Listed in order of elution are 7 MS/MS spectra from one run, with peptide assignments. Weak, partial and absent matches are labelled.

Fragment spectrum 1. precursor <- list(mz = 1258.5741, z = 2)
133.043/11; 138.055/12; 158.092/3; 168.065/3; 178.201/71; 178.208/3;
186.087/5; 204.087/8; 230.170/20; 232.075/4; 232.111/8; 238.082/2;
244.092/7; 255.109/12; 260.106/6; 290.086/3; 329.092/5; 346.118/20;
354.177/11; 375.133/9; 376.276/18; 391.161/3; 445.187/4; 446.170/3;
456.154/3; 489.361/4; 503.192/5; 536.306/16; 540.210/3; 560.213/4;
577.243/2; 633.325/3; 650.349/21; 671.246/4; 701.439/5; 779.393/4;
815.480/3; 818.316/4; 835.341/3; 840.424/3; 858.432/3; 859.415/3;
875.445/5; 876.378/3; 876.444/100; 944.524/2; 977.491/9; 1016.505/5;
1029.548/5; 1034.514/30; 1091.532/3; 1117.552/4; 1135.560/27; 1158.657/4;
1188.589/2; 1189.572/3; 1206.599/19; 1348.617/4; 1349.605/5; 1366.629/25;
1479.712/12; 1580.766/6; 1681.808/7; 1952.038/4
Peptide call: NAC[Carbamidomethyl]VDQFTTLC[Carbamidomethyl]ATGTPENC[Carbamidomethyl]K[TMT6plex]
Confidence in the match: 0.99
Identified fragments: 376.276 is y1 +K[TMT6plex]; 536.306 is y2 +C[Carbamidomethyl]; 650.349 is y3 +N; 779.393 is y4 +E; 876.444 is y5 +P; 977.491 is y6 +T; 1034.514 is y7 +G; 1135.560 is y8 +T; 1206.599 is y9 +A; 1366.629 is y10 +C[Carbamidomethyl]; 1479.712 is y11 +L; 1580.766 is y12 +T; 1681.808 is y13 +T; 186.087 is b2 +NA; 346.118 is b3 +C[Carbamidomethyl]; 445.187 is b4 +V; 560.213 is b5 +D; 835.341 is b7 +QF; 633.325 is y3-NH3; 858.432 is y5-H2O; 859.415 is y5-NH3; 1016.505 is y7-H2O; 1117.552 is y8-H2O; 1188.589 is y9-H2O; 1189.572 is y9-NH3; 1348.617 is y10-H2O; 1349.605 is y10-NH3; 329.092 is b3-NH3; 671.246 is b6-NH3; 818.316 is b7-NH3; 158.092 is a2; 232.075 is AC[Carbamidomethyl] internal; 232.111 is C[Carbamidomethyl]V-CO internal; 244.092 is DQ internal; 260.106 is C[Carbamidomethyl]V internal; 375.133 is C[Carbamidomethyl]VD internal; 391.161 is DQF internal; 446.170 is AC[Carbamidomethyl]VD internal; 503.192 is C[Carbamidomethyl]VDQ internal; 133.043 is C(cam) immonium; 230.170 is intact tag

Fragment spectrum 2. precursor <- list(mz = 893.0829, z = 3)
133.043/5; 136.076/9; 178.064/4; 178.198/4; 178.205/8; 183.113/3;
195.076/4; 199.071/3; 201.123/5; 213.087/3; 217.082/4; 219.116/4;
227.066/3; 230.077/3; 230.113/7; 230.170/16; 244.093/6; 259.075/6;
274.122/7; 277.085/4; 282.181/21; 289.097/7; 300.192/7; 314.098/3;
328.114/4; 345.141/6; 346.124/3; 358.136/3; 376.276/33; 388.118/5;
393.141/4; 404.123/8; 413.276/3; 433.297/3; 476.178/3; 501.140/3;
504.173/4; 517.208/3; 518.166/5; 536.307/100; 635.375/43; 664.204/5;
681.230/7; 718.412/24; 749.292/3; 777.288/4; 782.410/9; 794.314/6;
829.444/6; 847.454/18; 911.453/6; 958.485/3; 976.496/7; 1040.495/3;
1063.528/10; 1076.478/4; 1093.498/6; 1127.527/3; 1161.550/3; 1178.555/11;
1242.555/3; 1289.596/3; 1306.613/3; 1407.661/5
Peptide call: LSVLC[Carbamidomethyl]QDNYLTQDSEEM[Oxidation]VC[Carbamidomethyl]K[TMT6plex]
Confidence in the match: 0.99
Identified fragments: 376.276 is y1 +K[TMT6plex]; 536.307 is y2 +C[Carbamidomethyl]; 635.375 is y3 +V; 782.410 is y4 +M[Oxidation]; 911.453 is y5 +E; 1040.495 is y6 +E; 1127.527 is y7 +S; 1242.555 is y8 +D; 201.123 is b2 +LS; 300.192 is b3 +V; 413.276 is b4 +L; 1093.498 is b9; 718.412 is y4-CH4SO; 847.454 is y5-CH4SO; 976.496 is y6-CH4SO; 1063.528 is y7-CH4SO; 1178.555 is y8-CH4SO; 1306.613 is y9-CH4SO; 1407.661 is y10-CH4SO; 183.113 is b2-H2O; 282.181 is b3-H2O; 1076.478 is b9-NH3; 199.071 is SE-H2O internal; 217.082 is SE internal; 230.077 is DN internal; 230.113 is TQ internal; 244.093 is QD internal; 259.075 is EM[Oxidation]-H2O internal; 274.122 is LC[Carbamidomethyl] internal; 277.085 is EM[Oxidation] internal; 289.097 is C[Carbamidomethyl]Q internal; 328.114 is SEE-H2O internal; 345.141 is TQD internal; 346.124 is SEE internal; 358.136 is QDN internal; 393.141 is DNY internal; 404.123 is C[Carbamidomethyl]QD internal; 517.208 is LC[Carbamidomethyl]QD internal; 518.166 is C[Carbamidomethyl]QDN internal; 133.043 is C(cam) immonium; 136.076 is Y immonium; 230.170 is intact tag

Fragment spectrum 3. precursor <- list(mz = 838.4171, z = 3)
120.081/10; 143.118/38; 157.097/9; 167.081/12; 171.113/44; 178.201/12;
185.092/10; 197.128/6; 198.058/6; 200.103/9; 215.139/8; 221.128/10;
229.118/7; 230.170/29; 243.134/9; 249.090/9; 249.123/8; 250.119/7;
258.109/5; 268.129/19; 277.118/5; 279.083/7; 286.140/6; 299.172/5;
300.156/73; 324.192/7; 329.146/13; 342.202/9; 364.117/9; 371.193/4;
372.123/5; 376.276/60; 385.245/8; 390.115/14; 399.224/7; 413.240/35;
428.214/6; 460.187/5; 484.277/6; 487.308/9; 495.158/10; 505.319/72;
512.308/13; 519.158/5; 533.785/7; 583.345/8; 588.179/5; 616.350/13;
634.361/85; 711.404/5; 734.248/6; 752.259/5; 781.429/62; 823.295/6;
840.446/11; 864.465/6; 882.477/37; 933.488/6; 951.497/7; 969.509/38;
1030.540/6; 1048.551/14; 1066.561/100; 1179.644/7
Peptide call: AVEIVAQEM[Oxidation]MTDLPSTFEEK[TMT6plex]
Confidence in the match: 0.50
Not ruled out: AVEIVAQEMM[Oxidation]TDLPSTFEEK[TMT6plex] 0.50
Localization is not certain.
Identified fragments (best match): 376.276 is y1 +K[TMT6plex]; 505.319 is y2 +E; 634.361 is y3 +E; 781.429 is y4 +F; 882.477 is y5 +T; 969.509 is y6 +S; 1066.561 is y7 +P; 533.785 is y7++; 1179.644 is y8 +L; 171.113 is b2 +AV; 300.156 is b3 +E; 413.240 is b4 +I; 512.308 is b5 +V; 583.345 is b6 +A; 711.404 is b7 +Q; 840.446 is b8 +E; 487.308 is y2-H2O; 616.350 is y3-H2O; 864.465 is y5-H2O; 951.497 is y6-H2O; 1048.551 is y7-H2O; 143.118 is a2; 385.245 is a4; 157.097 is PS-CO internal; 167.081 is PS-H2O internal; 185.092 is PS internal; 200.103 is AQ internal; 215.139 is EI-CO internal; 221.128 is TF-CO internal; 229.118 is VE internal; 243.134 is EI internal; 249.123 is TF internal; 258.109 is QE internal; 268.129 is PST-H2O internal; 277.118 is FE internal; 279.083 is M[Oxidation]M internal; 286.140 is PST internal; 299.172 is VAQ internal; 324.192 is VEI-H2O internal; 329.146 is AQE internal; 342.202 is VEI internal; 399.224 is LPST internal; 428.214 is VAQE internal; 495.158 is M[Oxidation]MTD internal; 120.081 is F immonium; 230.170 is intact tag

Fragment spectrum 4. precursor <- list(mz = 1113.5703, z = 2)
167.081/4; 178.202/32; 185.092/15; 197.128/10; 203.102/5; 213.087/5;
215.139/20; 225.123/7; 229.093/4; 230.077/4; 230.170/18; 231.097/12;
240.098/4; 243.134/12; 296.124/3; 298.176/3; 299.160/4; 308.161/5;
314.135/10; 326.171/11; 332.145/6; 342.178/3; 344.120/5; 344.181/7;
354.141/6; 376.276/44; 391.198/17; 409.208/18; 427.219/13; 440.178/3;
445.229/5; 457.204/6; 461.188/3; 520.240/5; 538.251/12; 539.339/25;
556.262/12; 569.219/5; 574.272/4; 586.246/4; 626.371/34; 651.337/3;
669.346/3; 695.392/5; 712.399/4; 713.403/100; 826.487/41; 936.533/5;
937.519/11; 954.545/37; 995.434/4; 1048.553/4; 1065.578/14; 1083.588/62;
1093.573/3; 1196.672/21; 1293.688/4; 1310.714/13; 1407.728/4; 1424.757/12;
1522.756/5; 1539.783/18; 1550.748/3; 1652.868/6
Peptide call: ELTTEIDNNIEQISSYK[TMT6plex]
Confidence in the match: 0.99
Identified fragments: 376.276 is y1 +K[TMT6plex]; 539.339 is y2 +Y; 626.371 is y3 +S; 713.403 is y4 +S; 826.487 is y5 +I; 954.545 is y6 +Q; 1083.588 is y7 +E; 1196.672 is y8 +I; 1310.714 is y9 +N; 1424.757 is y10 +N; 1539.783 is y11 +D; 1652.868 is y12 +I; 243.134 is b2 +EL; 344.181 is b3 +T; 445.229 is b4 +T; 574.272 is b5 +E; 695.392 is y4-H2O; 936.533 is y6-H2O; 937.519 is y6-NH3; 1065.578 is y7-H2O; 1293.688 is y9-NH3; 1407.728 is y10-NH3; 1522.756 is y11-NH3; 225.123 is b2-H2O; 326.171 is b3-H2O; 427.219 is b4-H2O; 556.262 is b5-H2O; 669.346 is b6-H2O; 215.139 is a2; 185.092 is TT-H2O internal; 203.102 is TT internal; 213.087 is TE-H2O internal; 229.093 is NN internal; 230.077 is DN internal; 231.097 is TE internal; 314.135 is TTE-H2O internal; 332.145 is TTE internal; 342.178 is NNI internal; 344.120 is DNN internal; 457.204 is IDNN internal; 230.170 is intact tag

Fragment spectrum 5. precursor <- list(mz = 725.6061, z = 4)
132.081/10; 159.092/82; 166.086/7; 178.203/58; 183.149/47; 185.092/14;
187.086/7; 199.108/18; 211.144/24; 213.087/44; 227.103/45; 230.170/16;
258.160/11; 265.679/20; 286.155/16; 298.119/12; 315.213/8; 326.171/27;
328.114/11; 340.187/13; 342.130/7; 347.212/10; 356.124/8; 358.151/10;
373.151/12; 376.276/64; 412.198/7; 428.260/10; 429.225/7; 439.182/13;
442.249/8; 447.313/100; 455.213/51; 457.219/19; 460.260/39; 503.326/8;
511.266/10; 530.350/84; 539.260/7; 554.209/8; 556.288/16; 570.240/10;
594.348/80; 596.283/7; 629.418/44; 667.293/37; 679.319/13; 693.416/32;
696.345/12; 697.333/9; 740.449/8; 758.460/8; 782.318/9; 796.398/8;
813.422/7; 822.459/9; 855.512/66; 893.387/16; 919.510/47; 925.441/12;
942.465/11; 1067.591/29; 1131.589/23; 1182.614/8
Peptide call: VWGNVGTVEWADPIEDPDPEVM[Oxidation]AK[TMT6plex]
Confidence in the match: 0.99
Identified fragments: 376.276 is y1 +K[TMT6plex]; 447.313 is y2 +A; 594.348 is y3 +M[Oxidation]; 693.416 is y4 +V; 347.212 is y4++; 822.459 is y5 +E; 919.510 is y6 +P; 460.260 is y6++; 1131.589 is y8 +PD; 286.155 is b2 +VW; 457.219 is b4 +GN; 556.288 is b5 +V; 813.422 is b8 +GTV; 942.465 is b9 +E; 530.350 is y3-CH4SO; 629.418 is y4-CH4SO; 315.213 is y4-CH4SO++; 758.460 is y5-CH4SO; 855.512 is y6-CH4SO; 428.260 is y6-CH4SO++; 1067.591 is y8-CH4SO; 1182.614 is y9-CH4SO; 539.260 is b5-NH3; 596.283 is b6-NH3; 696.345 is b7-H2O; 697.333 is b7-NH3; 796.398 is b8-NH3; 925.441 is b9-NH3; 258.160 is a2; 429.225 is a4; 183.149 is PI-CO internal; 185.092 is DP-CO internal; 199.108 is PE-CO internal; 211.144 is PI internal; 213.087 is DP internal; 227.103 is PE internal; 326.171 is DPI internal; 328.114 is DPD internal; 340.187 is PIE internal; 342.130 is EDP internal; 358.151 is WGN internal; 373.151 is WAD internal; 439.182 is PDPE internal; 455.213 is DPIE internal; 667.293 is PIEDPD internal; 159.092 is W immonium; 230.170 is intact tag

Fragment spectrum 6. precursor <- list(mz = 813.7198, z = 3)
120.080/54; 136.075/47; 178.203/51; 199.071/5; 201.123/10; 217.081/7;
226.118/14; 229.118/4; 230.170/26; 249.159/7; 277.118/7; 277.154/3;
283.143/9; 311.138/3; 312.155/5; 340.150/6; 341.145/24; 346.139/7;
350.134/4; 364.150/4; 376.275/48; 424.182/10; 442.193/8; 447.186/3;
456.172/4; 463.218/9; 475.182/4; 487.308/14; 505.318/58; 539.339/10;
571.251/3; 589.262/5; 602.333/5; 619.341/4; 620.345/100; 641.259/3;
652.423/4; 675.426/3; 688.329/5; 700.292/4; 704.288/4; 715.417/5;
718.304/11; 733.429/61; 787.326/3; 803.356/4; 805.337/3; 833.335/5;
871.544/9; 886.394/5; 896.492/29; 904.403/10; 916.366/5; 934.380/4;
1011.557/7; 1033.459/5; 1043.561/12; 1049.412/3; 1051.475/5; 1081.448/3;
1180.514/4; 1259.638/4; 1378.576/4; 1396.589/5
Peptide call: ISFDPQDTFESEFYLDEK[TMT6plex]
Confidence in the match: 0.99
Identified fragments: 376.275 is y1 +K[TMT6plex]; 505.318 is y2 +E; 620.345 is y3 +D; 733.429 is y4 +L; 896.492 is y5 +Y; 1043.561 is y6 +F; 1259.638 is y8 +SE; 201.123 is b2 +IS; 463.218 is b4 +FD; 688.329 is b6 +PQ; 803.356 is b7 +D; 904.403 is b8 +T; 1051.475 is b9 +F; 1180.514 is b10 +E; 1396.589 is b12 +SE; 487.308 is y2-H2O; 602.333 is y3-H2O; 715.417 is y4-H2O; 886.394 is b8-H2O; 1033.459 is b9-H2O; 1378.576 is b12-H2O; 199.071 is DT-H2O internal; 217.081 is DT internal; 226.118 is PQ internal; 229.118 is LD internal; 249.159 is YL-CO internal; 277.118 is FE internal; 277.154 is YL internal; 283.143 is FY-CO internal; 311.138 is FY internal; 341.145 is DPQ internal; 346.139 is DTF-H2O internal; 350.134 is SFD internal; 364.150 is DTF internal; 442.193 is PQDT internal; 447.186 is SFDP internal; 456.172 is DPQD internal; 589.262 is PQDTF internal; 718.304 is PQDTFE internal; 120.080 is F immonium; 136.075 is Y immonium; 230.170 is intact tag

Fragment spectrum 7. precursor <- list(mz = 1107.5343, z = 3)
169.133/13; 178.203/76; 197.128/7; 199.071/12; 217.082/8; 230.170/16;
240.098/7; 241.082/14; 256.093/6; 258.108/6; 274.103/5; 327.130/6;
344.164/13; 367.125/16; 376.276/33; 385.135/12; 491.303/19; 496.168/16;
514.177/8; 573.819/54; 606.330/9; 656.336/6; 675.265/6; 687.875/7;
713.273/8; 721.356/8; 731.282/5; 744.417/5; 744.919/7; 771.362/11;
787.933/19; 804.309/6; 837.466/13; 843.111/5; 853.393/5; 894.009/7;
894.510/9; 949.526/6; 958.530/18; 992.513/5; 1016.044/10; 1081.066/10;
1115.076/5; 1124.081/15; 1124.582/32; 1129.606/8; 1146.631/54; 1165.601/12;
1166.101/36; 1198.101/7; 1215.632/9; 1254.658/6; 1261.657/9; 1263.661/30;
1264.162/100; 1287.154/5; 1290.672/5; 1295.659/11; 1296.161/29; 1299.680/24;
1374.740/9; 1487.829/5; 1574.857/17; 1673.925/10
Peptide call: EEGSEQAPVM[Oxidation]SEDELVSIIDGVLRDDDK[TMT6plex]
Confidence in the match: 0.95
Identified fragments: 376.276 is y1 +K[TMT6plex]; 491.303 is y2 +D; 606.330 is y3 +D; 721.356 is y4 +D; 1146.631 is y8; 573.819 is y8++; 1261.657 is y9 +D; 1374.740 is y10 +I; 687.875 is y10++; 1487.829 is y11 +I; 744.417 is y11++; 1574.857 is y12 +S; 787.933 is y12++; 1673.925 is y13 +V; 837.466 is y13++; 894.009 is y14++ +L; 958.530 is y15++ +E; 1016.044 is y16++ +D; 1124.081 is y18++ +SE; 1295.659 is y21++ +PVM[Oxidation]; 731.282 is b7; 1129.606 is y8-NH3; 949.526 is y15-H2O++; 1115.076 is y18-H2O++; 1263.661 is y21-CH4SO++; 1287.154 is y21-NH3++; 241.082 is b2-H2O; 385.135 is b4-H2O; 514.177 is b5-H2O; 713.273 is b7-H2O; 169.133 is PV-CO internal; 197.128 is PV internal; 199.071 is SE-H2O internal; 217.082 is SE internal; 240.098 is EQ-H2O internal; 256.093 is EGS-H2O internal; 258.108 is EQ internal; 274.103 is EGS internal; 344.164 is PVM[Oxidation] internal; 675.265 is PVM[Oxidation]SED internal; 230.170 is intact tag; 744.919 is y11++ 13C; 894.510 is y14++ 13C; 1124.582 is y18++ 13C; 1296.161 is y21++ 13C

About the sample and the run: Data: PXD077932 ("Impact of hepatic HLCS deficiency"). Species: Mus musculus. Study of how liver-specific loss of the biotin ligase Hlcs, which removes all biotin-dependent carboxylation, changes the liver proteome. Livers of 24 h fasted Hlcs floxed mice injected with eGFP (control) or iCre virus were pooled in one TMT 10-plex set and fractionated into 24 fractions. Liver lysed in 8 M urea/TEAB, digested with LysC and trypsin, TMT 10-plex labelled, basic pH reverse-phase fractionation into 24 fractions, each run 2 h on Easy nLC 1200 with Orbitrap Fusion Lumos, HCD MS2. Recorded for this sample: run type: fraction series; material: liver; genotype: Hlcs floxed; time: 24 h fasted; tmt mix: eGFP-injected control and iCre-injected Hlcs liver knockout; fraction: 20. The peptides result from digestion with trypsin. Instrument and fragmentation method: Orbitrap Fusion Lumos, HCD.